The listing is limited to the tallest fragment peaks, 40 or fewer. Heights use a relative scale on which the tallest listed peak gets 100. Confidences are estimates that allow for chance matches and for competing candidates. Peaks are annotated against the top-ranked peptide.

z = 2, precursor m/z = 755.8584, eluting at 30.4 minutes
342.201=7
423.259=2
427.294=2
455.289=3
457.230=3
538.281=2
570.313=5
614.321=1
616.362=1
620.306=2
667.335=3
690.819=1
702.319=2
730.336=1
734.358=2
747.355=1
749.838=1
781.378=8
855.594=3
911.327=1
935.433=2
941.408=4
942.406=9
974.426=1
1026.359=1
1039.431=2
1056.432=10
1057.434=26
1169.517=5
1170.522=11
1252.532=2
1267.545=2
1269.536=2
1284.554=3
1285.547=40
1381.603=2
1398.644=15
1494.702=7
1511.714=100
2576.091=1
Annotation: y3 at 423.26, y4 at 538.28, y5 at 667.34, y6 at 781.38, y7 at 941.41, y8 at 1056.43, y9 at 1169.52, y10 at 1284.55, b3 at 342.20, b4 at 455.29, b5 at 570.31, b6 at 730.34, a4 at 427.29, p-NH3^2 at 747.36
Peptide: LLDLDC[Carbamidomethyl]NEDYIK - firm
Formula: C65H103N15O24S
Error: +0.1 ppm
Share of listed intensity explained: 19%
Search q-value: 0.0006
Precursor neutral mass: 1509.702 Da
Stretches of unproven order: Y10-K12

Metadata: The sample analysed here came from Phytophthora nicotianae. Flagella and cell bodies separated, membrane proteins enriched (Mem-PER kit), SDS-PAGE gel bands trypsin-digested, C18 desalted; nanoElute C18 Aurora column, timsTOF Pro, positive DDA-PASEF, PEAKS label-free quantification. The sample: material: zoospore cell body membrane fraction; time: zoospore stage; medium: V8 liquid medium, then 2% water agar for 7 days, zoospores released in water; extract: membrane-enriched (Mem-PER), SDS-PAGE gel band in-gel tryptic digest. The protein sample was treated with trypsin for digestion. Run on timsTOF Pro.